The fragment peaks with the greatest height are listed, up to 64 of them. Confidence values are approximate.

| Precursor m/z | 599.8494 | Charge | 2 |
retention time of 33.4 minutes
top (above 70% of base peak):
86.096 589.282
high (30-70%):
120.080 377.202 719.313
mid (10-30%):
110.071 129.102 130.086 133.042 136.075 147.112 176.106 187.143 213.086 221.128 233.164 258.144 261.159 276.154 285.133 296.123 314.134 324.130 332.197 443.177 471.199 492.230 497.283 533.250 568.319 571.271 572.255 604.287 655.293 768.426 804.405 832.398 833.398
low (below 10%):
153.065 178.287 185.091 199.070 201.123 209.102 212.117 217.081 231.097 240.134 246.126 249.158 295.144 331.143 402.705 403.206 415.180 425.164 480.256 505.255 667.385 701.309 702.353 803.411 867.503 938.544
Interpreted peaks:
497.283: y5
568.319: y6
667.385: y7
768.426: y8
867.503: y9
938.544: y10
261.159: b2
332.197: b3
480.256: y5-NH3
276.154: y6-NH3^2+
233.164: a2
86.096: imm(L/I)
120.080: imm(F)
Peptide: LFAVTVAPPGAR 99%
Share of listed intensity explained: 27% | Neutral mass: 1197.684 Da | Peptide ends: one end was not made by the enzyme | Order not fixed by the main ion series: L1-F2, P8-R12

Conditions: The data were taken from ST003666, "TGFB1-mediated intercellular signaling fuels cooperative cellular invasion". The sample was prepared from Homo sapiens. The study asks how leader and follower cell subpopulations, isolated from a collectively invading cancer cell population by image-guided selection (SaGA), communicate during cooperative invasion. Conditioned media from the two subpopulations were compared by label-free proteomics to define differences in their secreted proteins. Conditions of this sample: material: conditioned medium; strain: follower subpopulation. The digesting enzyme was trypsin. Tandem mass spectra were obtained on Thermo Orbitrap Fusion Lumos Tribrid by means of HCD fragmentation.